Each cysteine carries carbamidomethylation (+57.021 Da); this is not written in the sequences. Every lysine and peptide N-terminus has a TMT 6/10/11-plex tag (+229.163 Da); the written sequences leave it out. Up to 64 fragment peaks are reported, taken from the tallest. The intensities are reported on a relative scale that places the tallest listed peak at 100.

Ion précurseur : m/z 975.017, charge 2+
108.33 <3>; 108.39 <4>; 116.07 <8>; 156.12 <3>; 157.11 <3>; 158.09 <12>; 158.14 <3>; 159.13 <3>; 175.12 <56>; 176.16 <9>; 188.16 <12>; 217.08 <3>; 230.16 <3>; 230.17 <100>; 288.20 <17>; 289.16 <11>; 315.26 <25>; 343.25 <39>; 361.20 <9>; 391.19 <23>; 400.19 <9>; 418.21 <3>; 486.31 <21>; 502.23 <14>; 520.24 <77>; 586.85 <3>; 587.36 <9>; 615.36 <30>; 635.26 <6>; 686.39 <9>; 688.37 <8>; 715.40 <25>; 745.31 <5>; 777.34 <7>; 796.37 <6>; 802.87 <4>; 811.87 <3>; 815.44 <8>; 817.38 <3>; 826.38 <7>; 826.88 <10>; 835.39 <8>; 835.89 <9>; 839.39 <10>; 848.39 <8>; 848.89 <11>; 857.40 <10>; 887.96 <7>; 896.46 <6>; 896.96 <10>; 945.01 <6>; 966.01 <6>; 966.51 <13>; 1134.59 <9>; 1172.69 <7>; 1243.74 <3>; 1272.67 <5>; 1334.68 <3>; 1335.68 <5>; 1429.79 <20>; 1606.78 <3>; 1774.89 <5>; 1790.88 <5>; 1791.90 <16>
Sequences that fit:
#1 LE(me)EAEKAADESER 0.90
Chemical formula: C76[13C]8H139N19[15N]2O31
Monoisotopic mass: 1948.0155 Da
Share of listed intensity explained: 68%
Cleavages seen: 11 of 12
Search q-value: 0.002
Measured neutral mass: 1948.019 Da
Stretches of unproven order: S11-E12
Labelled peaks:
108.33 <3> <?>; 108.39 <4> <?>; 116.07 <8> <?>; 156.12 <3> <?>; 157.11 <3> <y1-H2O>; 158.09 <12> <y1-NH3>; 158.14 <3> <?>; 159.13 <3> <?>; 175.12 <56> <y1>; 176.16 <9> <?>; 188.16 <12> <?>; 217.08 <3> <internal-ES>; 230.16 <3> <?>; 230.17 <100> <tag ion>; 288.20 <17> <?>; 289.16 <11> <?>; 315.26 <25> <a1>; 343.25 <39> <b1>; 361.20 <9> <?>; 391.19 <23> <y3>; 400.19 <9> <?>; 418.21 <3> <?>; 486.31 <21> <b2>; 502.23 <14> <y4-H2O>; 520.24 <77> <y4>; 586.85 <3> <b6++>; 587.36 <9> <a3>; 615.36 <30> <b3>; 635.26 <6> <y5>; 686.39 <9> <b4>; 688.37 <8> <?>; 715.40 <25> <b9++>; 745.31 <5> <?>; 777.34 <7> <y7>; 796.37 <6> <?>; 802.87 <4> <?>; 811.87 <3> <?>; 815.44 <8> <b5>; 817.38 <3> <?>; 826.38 <7> <?>; 826.88 <10> <?>; 835.39 <8> <?>; 835.89 <9> <?>; 839.39 <10> <?>; 848.39 <8> <?>; 848.89 <11> <?>; 857.40 <10> <?>; 887.96 <7> <b12++>; 896.46 <6> <?>; 896.96 <10> <?>; 945.01 <6> <?>; 966.01 <6> <parent-H2O++>; 966.51 <13> <parent-NH3++>; 1134.59 <9> <y8>; 1172.69 <7> <b6>; 1243.74 <3> <b7>; 1272.67 <5> <?>; 1334.68 <3> <y10>; 1335.68 <5> <?>; 1429.79 <20> <b9>; 1606.78 <3> <y12>; 1774.89 <5> <?>; 1790.88 <5> <?>; 1791.90 <16> <?>

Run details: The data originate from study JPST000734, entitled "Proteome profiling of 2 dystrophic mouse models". Species: Mus musculus. Sample details: strain: C57BL/6 background; material: tibialis anterior muscle; health: mixed: healthy and Duchenne muscular dystrophy models; time: 80 weeks of age; multiplexed genotypes: wild type, mdx, mdx52 (3 mice each); fraction: IEF fraction 34. The enzyme used for digestion was trypsin. Mass spectrometer Q Exactive, fragmentation HCD.